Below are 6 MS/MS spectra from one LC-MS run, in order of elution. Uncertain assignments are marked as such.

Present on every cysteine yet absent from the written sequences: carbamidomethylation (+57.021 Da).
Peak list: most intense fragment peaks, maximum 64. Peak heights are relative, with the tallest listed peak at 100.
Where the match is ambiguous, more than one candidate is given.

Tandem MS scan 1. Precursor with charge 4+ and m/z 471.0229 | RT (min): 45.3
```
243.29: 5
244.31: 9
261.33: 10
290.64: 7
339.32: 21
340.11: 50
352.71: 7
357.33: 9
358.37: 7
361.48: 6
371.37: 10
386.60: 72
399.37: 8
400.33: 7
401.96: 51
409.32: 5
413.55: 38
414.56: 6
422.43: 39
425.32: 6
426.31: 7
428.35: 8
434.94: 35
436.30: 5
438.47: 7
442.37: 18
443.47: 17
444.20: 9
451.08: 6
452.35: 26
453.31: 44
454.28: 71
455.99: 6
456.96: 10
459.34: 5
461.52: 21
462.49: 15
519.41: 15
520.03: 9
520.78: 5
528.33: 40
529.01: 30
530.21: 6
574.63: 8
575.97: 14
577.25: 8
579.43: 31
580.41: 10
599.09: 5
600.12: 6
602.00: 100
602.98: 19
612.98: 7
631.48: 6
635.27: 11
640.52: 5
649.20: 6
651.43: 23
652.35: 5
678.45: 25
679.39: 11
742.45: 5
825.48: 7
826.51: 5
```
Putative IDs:
1. LRPVIVFLVAHCTAQR with an M+1 precursor, moderate
Fragment matches:
mz,ion
635.27,y5
386.60,y6++
422.43,y7++
528.33,y9++
602.00,y10++
401.96,y10+++
651.43,y11++
434.94,y11+++
579.43,b5
678.45,b6
340.11,b6++
825.48,b7
413.55,b7++
339.32,a3
519.41,b9++ or y9-H2O++
580.41,b5 isotope
679.39,b6 isotope
826.51,b7 isotope

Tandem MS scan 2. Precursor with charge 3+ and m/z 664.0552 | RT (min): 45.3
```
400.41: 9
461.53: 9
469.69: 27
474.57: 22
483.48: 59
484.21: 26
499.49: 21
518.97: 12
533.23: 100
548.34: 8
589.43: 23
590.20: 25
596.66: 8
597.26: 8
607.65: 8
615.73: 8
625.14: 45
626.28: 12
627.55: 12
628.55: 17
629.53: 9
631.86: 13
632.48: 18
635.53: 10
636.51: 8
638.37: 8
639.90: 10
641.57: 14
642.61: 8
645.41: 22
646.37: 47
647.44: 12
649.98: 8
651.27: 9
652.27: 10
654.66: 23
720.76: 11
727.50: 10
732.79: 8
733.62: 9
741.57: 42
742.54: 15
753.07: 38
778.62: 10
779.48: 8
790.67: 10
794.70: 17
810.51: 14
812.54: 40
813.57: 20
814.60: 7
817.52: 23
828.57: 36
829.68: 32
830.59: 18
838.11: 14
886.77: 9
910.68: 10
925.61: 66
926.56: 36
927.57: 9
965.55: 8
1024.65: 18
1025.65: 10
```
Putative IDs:
1. RLQEVTTHVIAPIEALAK with an M+1 precursor, very high
Fragment matches:
mz,ion
741.57,y7
812.54,y8
925.61,y9
1024.65,y10
631.86,y12++
727.50,b6
828.57,b7
965.55,b8
483.48,b8++
533.23,b9++
589.43,b10++
625.14,b11++
794.70,b14++
886.77,b16++
810.51,b7-H2O
742.54,y7 isotope
813.57,y8 isotope
926.56,y9 isotope
1025.65,y10 isotope

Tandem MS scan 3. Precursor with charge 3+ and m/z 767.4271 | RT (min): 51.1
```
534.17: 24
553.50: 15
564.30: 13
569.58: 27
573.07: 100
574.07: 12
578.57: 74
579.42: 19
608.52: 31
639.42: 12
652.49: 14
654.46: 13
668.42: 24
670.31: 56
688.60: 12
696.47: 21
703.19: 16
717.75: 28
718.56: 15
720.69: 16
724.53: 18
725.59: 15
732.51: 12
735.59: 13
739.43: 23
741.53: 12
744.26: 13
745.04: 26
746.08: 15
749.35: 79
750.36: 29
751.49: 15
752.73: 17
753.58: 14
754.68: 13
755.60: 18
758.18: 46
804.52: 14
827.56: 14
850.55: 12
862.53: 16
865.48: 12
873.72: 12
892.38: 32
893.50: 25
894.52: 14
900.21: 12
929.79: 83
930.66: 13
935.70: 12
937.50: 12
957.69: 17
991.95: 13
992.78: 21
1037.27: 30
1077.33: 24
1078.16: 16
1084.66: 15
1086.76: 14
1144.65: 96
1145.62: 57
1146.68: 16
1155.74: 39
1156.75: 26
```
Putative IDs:
1. VTRPILGISFAPDQSSEALGIK with an M+1 precursor, high
Source protein: PDZ domain-containing protein (CHLRE_02g088400v5, A0A2K3E132)
Fragment matches:
mz,ion
804.52,y8
1144.65,y11
573.07,y11++
608.52,y12++
850.55,b8
937.50,b9
1084.66,b10
1155.74,b11
578.57,b11++
900.21,b17++
935.70,b18++
1077.33,b21++
1145.62,y11 isotope
1156.75,b11 isotope

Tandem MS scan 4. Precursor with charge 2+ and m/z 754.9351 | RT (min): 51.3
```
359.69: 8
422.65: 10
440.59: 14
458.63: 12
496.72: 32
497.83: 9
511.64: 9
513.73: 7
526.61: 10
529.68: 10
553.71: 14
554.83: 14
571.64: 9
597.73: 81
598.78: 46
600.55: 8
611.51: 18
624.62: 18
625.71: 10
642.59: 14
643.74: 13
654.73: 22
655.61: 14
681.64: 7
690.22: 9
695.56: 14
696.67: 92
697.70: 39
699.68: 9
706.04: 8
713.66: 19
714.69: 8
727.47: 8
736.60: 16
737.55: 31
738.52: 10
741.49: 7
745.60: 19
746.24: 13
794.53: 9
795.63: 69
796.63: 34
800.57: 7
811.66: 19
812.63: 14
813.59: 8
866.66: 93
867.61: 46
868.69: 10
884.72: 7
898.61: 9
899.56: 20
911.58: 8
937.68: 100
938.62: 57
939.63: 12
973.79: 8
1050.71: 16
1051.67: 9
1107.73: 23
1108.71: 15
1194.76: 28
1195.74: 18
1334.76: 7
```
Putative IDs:
1. EAISGLAAVVTHLAR with an M+1 precursor, very high
Source protein: tRNA-binding domain-containing protein (CHLRE_03g145967v5, A0A2K3DVD7)
Fragment matches:
mz,ion
496.72,y4
597.73,y5
696.67,y6
795.63,y7
866.66,y8
937.68,y9
1050.71,y10
1107.73,y11
1194.76,y12
654.73,y13++
690.22,y14++
571.64,b6
642.59,b7
713.66,b8
911.58,b10
695.56,b8-H2O
794.53,b9-H2O
745.60,precursor-H2O++
497.83,y4 isotope
697.70,y6 isotope
714.69,b8 isotope
796.63,y7 isotope
867.61,y8 isotope
938.62,y9 isotope
1051.67,y10 isotope
1108.71,y11 isotope
1195.74,y12 isotope

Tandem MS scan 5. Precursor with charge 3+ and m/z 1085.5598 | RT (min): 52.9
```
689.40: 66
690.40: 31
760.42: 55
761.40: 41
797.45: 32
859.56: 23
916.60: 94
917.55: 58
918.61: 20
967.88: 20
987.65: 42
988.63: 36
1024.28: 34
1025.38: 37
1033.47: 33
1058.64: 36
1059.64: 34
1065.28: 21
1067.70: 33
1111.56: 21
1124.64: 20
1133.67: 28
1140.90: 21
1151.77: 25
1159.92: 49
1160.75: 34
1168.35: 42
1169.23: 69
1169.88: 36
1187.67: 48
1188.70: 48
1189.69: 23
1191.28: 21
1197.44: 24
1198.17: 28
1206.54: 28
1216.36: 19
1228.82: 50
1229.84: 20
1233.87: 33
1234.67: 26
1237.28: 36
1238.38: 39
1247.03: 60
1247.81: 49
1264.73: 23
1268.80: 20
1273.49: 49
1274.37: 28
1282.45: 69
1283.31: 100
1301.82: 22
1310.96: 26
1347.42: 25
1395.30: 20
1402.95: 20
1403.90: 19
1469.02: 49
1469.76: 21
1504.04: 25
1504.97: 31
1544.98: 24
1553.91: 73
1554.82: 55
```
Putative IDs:
1. SVTISHATPGGAALTDQDQ(deam)TLEAAGVAGAMLAVK with an M+2 precursor, low
2. SVTISHATPGGAALTDQ(deam)DQTLEAAGVAGAMLAVK with an M+2 precursor, very low
3. SVTISHATPGGAALTDQDQTLEAAGVAGAMLAVK with an M+3 precursor, very low
Deamidation and a 13C precursor both add about 1 Da.
Source protein: Uncharacterized protein (CHLRE_03g191150v5, A8IRX8)
Fragment matches (best match):
mz,ion
689.40,y7
760.42,y8
859.56,y9
916.60,y10
987.65,y11
1058.64,y12
1187.67,y13
1151.77,y24++
1228.82,y26++
797.45,b8
1033.47,b21++
1133.67,b23++
1169.23,b24++
1197.44,b25++
1247.03,b26++
1310.96,b28++
1469.02,b31++
1553.91,b33++
1124.64,b23-H2O++
1544.98,b33-H2O++
690.40,y7 isotope
917.55,y10 isotope

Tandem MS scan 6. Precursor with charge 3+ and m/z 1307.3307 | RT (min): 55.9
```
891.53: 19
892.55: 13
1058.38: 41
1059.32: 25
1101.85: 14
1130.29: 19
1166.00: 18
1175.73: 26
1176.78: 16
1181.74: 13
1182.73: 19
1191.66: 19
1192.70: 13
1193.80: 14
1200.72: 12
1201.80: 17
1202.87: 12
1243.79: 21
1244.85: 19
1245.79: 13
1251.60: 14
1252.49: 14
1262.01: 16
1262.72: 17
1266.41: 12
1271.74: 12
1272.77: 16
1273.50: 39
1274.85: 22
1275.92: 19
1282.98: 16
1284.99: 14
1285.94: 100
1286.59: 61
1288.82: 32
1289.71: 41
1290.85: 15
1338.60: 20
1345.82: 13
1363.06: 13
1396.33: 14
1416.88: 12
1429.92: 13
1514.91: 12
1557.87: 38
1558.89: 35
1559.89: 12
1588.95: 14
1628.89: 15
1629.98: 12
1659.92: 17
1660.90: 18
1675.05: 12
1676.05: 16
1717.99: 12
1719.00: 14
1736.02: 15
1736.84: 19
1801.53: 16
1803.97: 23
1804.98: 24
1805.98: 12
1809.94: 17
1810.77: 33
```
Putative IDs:
1. AKLDAAPSITYLATTAAGSPAGN(deam)M(ox)APDAVNAVTWGVFPGK with an M+1 precursor, moderate
2. AKLDAAPSITYLATTAAGSPAGNM(ox)APDAVNAVTWGVFPGK with an M+2 precursor, very low
Deamidation and a 13C precursor both add about 1 Da.
Source protein: methylenetetrahydrofolate reductase (NADH) (CHLRE_10g433600v5, A0A2K3DA10)
Fragment matches (best match):
mz,ion
891.53,y8
1175.73,y11
1274.85,y12
1345.82,y13
1557.87,y15
1628.89,y16
1058.38,y21++
1201.80,y25++
1416.88,b14
1588.95,b16
1659.92,b17
1181.74,b25++
1429.92,b30++
1514.91,b32++
1809.94,b37++
1803.97,y37++ or b19
892.55,y8 isotope
1176.78,y11 isotope
1275.92,y12 isotope
1558.89,y15 isotope
1629.98,y16 isotope
1660.90,b17 isotope

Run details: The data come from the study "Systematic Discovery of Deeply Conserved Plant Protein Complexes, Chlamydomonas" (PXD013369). Material from Chlamydomonas reinhardtii was analysed. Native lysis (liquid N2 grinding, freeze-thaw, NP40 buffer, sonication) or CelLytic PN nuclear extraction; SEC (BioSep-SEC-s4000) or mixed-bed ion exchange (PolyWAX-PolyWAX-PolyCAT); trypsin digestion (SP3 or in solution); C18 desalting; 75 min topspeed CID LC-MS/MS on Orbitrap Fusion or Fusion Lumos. Experimental condition: run type: fraction series; material: whole cells; fraction: 50. The protease here was trypsin. The spectra were recorded with CID fragmentation. Expect fragment mass errors of up to 0.5 m/z.